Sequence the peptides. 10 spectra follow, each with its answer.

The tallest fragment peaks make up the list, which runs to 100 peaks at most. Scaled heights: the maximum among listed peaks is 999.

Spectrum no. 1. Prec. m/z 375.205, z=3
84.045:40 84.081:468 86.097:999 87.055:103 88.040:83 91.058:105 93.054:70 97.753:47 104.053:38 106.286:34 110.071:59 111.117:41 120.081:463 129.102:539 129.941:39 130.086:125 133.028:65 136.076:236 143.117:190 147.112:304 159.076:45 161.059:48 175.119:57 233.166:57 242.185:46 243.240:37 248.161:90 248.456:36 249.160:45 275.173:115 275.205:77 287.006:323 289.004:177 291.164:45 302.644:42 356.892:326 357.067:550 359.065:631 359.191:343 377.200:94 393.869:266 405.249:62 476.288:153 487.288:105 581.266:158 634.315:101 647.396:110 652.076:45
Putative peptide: KIYNDLETK (prob. 99%)
Elemental formula: C50H82N12O17 | Calculated monoisotopic mass: 1122.5921 Da | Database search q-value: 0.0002
Fragment assignments: 86.097 -> immonium L/I | 129.102 -> y1-H2O | 84.081 -> immonium K-NH3 | 359.191 -> y3-H2O | 147.112 -> y1 | 136.076 -> immonium Y | 130.086 -> y1-NH3 | 87.055 -> immonium N | 634.315 -> b5 | 377.200 -> y3 | 248.161 -> y2 | 88.040 -> immonium D | 405.249 -> b3 | 242.185 -> b2 | 84.045 -> immonium E-H2O

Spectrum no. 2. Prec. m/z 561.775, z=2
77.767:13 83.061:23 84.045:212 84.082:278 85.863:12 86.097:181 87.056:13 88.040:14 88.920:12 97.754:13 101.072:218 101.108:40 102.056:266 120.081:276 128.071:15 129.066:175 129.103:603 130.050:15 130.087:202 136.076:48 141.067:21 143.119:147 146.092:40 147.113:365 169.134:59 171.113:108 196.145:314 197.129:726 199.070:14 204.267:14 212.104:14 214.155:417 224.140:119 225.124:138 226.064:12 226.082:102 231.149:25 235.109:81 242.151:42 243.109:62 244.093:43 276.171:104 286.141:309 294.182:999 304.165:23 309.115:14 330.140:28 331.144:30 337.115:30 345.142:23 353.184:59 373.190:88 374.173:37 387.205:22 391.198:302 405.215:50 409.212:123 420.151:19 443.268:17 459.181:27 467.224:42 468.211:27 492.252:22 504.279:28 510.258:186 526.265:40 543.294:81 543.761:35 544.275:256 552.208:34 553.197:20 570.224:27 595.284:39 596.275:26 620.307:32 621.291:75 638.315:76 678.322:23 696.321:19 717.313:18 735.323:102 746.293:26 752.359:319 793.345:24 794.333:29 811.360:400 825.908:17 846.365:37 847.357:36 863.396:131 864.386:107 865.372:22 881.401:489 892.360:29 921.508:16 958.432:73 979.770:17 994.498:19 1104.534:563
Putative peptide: QIENQTDFK (prob. 99%)
Elemental formula: C48H75N13O18 | Calculated monoisotopic mass: 1121.5353 Da | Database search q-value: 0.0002
Fragment assignments: 294.182 -> y2 | 129.103 -> y1-H2O | 881.401 -> y7 | 214.155 -> a2 | 811.360 -> b7-H2O | 147.113 -> y1 | 752.359 -> y6 | 391.198 -> y3-H2O | 84.082 -> immonium K-NH3 | 120.081 -> immonium F | 102.056 -> immonium E | 101.072 -> a1 | 84.045 -> immonium E-H2O | 130.087 -> y1-NH3 | 510.258 -> y4 | 86.097 -> immonium L/I | 225.124 -> b2-NH3 | 863.396 -> y7-H2O | 409.212 -> y3 | 224.140 -> b2-H2O | 276.171 -> y2-H2O | 226.082 -> internal-EN-H2O | 638.315 -> y5 | 621.291 -> y5-NH3 | 958.432 -> b8-H2O | 243.109 -> internal-NQ | 353.184 -> b3-H2O | 244.093 -> internal-EN | 467.224 -> b4-H2O | 242.151 -> b2 | 101.108 -> immonium K | 595.284 -> b5-H2O | 620.307 -> y5-H2O | 468.211 -> b4-NH3 | 596.275 -> b5-NH3 | 345.142 -> internal-QTD | 88.040 -> immonium D | 87.056 -> immonium N

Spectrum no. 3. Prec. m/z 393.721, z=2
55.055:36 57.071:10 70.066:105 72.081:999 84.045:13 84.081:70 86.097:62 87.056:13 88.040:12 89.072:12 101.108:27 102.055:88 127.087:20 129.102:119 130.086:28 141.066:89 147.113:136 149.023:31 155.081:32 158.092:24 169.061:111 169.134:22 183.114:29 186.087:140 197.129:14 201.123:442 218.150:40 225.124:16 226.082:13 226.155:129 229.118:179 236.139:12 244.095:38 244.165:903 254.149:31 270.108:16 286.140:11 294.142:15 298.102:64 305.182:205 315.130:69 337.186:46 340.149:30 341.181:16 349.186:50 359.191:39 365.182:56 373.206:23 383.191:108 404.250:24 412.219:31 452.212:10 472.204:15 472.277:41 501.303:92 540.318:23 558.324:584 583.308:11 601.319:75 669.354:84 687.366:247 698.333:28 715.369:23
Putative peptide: VEGPVSAK (prob. 99%)
Elemental formula: C34H59N9O12 | Calculated monoisotopic mass: 785.4283 Da | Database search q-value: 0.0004 | Protein match: Periplasmic chaperone PpiD (SAMN05444388_101527, A0A1M6QR55)
Fragment assignments: 72.081 -> immonium V | 558.324 -> y6 | 201.123 -> a2 | 687.366 -> y7 | 305.182 -> y3 | 229.118 -> b2 | 147.113 -> y1 | 129.102 -> y1-H2O | 383.191 -> b4 | 70.066 -> immonium P | 501.303 -> y5 | 102.055 -> immonium E | 669.354 -> y7-H2O | 84.081 -> immonium K-NH3 | 365.182 -> b4-H2O | 218.150 -> y2 | 155.081 -> internal-GP | 254.149 -> internal-GPV | 130.086 -> y1-NH3 | 101.108 -> immonium K | 404.250 -> y4 | 540.318 -> y6-H2O | 169.134 -> internal-PV-CO | 127.087 -> internal-GP-CO | 341.181 -> internal-GPVS | 197.129 -> internal-PV | 84.045 -> immonium E-H2O | 286.140 -> b3

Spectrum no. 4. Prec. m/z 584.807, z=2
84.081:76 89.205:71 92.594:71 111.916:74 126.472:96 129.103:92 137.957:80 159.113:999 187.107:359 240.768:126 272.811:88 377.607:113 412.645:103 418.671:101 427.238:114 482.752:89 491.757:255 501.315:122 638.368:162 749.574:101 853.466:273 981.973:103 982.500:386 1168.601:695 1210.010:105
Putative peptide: SVETNHNIVR (prob. 90%)
Elemental formula: C48H81N17O17 | Calculated monoisotopic mass: 1167.5996 Da | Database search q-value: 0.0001 | Protein match: Catechol 2,3-dioxygenase (SAMN05444388_104395, A0A1M5N2A4)
Fragment assignments: 159.113 -> a2 | 1168.601 -> p | 982.500 -> y8 | 187.107 -> b2 | 853.466 -> y7 | 491.757 -> y8^2 | 638.368 -> y5 | 501.315 -> y4 | 427.238 -> y7^2 | 482.752 -> y8-H2O^2

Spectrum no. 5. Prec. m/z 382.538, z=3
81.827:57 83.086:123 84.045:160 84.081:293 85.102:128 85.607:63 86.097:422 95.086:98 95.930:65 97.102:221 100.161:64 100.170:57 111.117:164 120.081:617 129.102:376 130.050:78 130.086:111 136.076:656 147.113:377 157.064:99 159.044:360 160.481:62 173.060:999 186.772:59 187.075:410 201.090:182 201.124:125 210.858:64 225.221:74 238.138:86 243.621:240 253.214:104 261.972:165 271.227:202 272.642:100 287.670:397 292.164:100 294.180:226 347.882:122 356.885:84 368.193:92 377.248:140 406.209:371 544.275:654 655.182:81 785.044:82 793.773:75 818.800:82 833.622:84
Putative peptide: YKNPVYSFK (prob. 99%)
Elemental formula: C56H80N12O14 | Calculated monoisotopic mass: 1144.5917 Da | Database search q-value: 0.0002 | Protein match: Fused isobutyryl-CoA mutase (icmF, A0A1J7CIH4)
Fragment assignments: 136.076 -> immonium Y | 544.275 -> y4 | 120.081 -> immonium F | 147.113 -> y1 | 129.102 -> y1-H2O | 406.209 -> b3 | 84.081 -> immonium K-NH3 | 243.621 -> b4-NH3^2 | 294.180 -> y2 | 130.086 -> y1-NH3 | 272.642 -> y4^2 | 292.164 -> b2

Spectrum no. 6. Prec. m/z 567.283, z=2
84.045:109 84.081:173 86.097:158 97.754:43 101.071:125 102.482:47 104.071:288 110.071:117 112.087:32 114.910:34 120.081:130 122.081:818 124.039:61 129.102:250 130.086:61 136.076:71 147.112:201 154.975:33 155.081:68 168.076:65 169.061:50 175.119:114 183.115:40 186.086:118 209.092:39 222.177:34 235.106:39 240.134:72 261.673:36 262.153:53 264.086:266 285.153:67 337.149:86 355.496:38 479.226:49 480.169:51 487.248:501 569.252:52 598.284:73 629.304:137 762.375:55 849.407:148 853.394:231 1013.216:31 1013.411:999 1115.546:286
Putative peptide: QGVSFQPNEK (prob. 99%)
Elemental formula: C49H76N14O17 | Calculated monoisotopic mass: 1132.5513 Da | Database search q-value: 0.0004 | Protein match: Beta-lactamase (Fjoh_2105, A5FI36)
Fragment assignments: 487.248 -> y4 | 129.102 -> y1-H2O | 147.112 -> y1 | 84.081 -> immonium K-NH3 | 849.407 -> y7 | 629.304 -> b6-H2O | 120.081 -> immonium F | 101.071 -> a1 | 186.086 -> b2 | 84.045 -> immonium E-H2O | 598.284 -> y5-NH3 | 285.153 -> b3 | 168.076 -> b2-H2O | 130.086 -> y1-NH3 | 762.375 -> y6 | 169.061 -> b2-NH3

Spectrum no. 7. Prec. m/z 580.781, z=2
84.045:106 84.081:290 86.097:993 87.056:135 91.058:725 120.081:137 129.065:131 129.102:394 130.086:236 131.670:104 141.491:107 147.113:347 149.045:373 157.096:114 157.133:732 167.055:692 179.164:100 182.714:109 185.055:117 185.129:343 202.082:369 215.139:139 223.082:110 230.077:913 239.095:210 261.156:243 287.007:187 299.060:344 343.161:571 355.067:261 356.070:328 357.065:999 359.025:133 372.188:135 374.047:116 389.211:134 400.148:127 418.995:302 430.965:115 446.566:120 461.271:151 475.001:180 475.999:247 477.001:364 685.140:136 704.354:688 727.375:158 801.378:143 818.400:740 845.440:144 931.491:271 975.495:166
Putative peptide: NDLNGGESNIK (prob. 99%)
Elemental formula: C46H77N15O20 | Calculated monoisotopic mass: 1159.5469 Da | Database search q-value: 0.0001
Fragment assignments: 86.097 -> immonium L/I | 230.077 -> b2 | 818.400 -> y8 | 704.354 -> y7 | 343.161 -> b3 | 129.102 -> y1-H2O | 202.082 -> a2 | 147.113 -> y1 | 84.081 -> immonium K-NH3 | 931.491 -> y9 | 130.086 -> y1-NH3 | 461.271 -> y4 | 801.378 -> y8-NH3 | 87.056 -> a1 | 84.045 -> immonium E-H2O

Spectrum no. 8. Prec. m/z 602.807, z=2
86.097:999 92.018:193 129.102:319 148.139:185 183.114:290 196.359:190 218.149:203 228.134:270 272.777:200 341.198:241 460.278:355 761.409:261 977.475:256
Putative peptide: LNSESDVLEAK (prob. 90%)
Elemental formula: C50H85N13O21 | Calculated monoisotopic mass: 1203.5983 Da | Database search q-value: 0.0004 | Protein match: Membrane fusion protein, cobalt-zinc-cadmium efflux system (SAMN05444388_1217, A0A1M5VXF2)
Fragment assignments: 86.097 -> immonium L/I | 460.278 -> y4 | 129.102 -> y1-H2O | 228.134 -> b2 | 761.409 -> y7 | 977.475 -> y9 | 218.149 -> y2

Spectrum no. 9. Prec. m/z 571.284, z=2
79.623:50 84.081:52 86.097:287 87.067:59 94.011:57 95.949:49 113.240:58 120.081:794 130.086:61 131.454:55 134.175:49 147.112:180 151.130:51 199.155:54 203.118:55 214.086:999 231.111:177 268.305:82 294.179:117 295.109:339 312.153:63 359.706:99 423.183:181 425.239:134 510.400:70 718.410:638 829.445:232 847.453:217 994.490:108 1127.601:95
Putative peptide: FM[+15.9949]EPVDLFK (prob. 99%)
Elemental formula: C54H80N10O15S | Calculated monoisotopic mass: 1140.5525 Da | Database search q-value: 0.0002
Fragment assignments: 120.081 -> immonium F | 718.410 -> y6 | 295.109 -> b2 | 86.097 -> immonium L/I | 829.445 -> y7-H2O | 847.453 -> y7 | 147.112 -> y1 | 231.111 -> b2-CH4SO | 425.239 -> internal-PVDL | 294.179 -> y2 | 994.490 -> y8 | 359.706 -> y6^2 | 312.153 -> internal-PVD | 130.086 -> y1-NH3 | 84.081 -> immonium K-NH3

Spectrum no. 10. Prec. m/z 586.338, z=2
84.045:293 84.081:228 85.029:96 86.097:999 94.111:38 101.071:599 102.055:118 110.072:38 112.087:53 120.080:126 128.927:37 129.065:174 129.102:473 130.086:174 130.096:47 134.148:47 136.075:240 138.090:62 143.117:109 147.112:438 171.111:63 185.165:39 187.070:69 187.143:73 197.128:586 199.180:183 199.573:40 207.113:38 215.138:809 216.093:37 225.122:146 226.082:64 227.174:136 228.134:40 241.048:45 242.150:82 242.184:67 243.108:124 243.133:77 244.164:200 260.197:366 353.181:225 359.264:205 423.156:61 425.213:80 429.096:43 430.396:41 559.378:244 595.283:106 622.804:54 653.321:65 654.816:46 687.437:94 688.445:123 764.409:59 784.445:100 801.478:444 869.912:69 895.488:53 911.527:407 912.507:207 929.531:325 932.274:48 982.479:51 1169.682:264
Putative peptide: EIQNQSLVLK (prob. 99%)
Elemental formula: C51H90N14O17 | Calculated monoisotopic mass: 1170.6608 Da | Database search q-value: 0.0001 | Protein match: Candidate alpha-L-fucosidase Glycoside hydrolase family 95 (Fjoh_3112, A5FF87)
Fragment assignments: 86.097 -> immonium L/I | 215.138 -> a2 | 101.071 -> immonium Q | 129.102 -> y1-H2O | 801.478 -> y7 | 147.112 -> y1 | 911.527 -> y8-H2O | 260.197 -> y2 | 929.531 -> y8 | 84.045 -> immonium E-H2O | 559.378 -> y5 | 84.081 -> immonium K-NH3 | 353.181 -> b3-H2O | 912.507 -> y8-NH3 | 359.264 -> y3 | 130.086 -> y1-NH3 | 225.122 -> b2-H2O | 243.108 -> internal-QN | 102.055 -> a1 | 595.283 -> b5-H2O | 784.445 -> y7-NH3 | 687.437 -> y6 | 242.150 -> internal-IQ | 243.133 -> b2 | 242.184 -> y2-H2O

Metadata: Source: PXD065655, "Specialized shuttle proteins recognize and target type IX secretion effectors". Sample source (organism): Flavobacterium johnsoniae. Digested with trypsin. MS/MS acquired on Q Exactive Plus. Peaks come from MaxQuant's processed lists, in which most multiply charged fragments are given as 1+.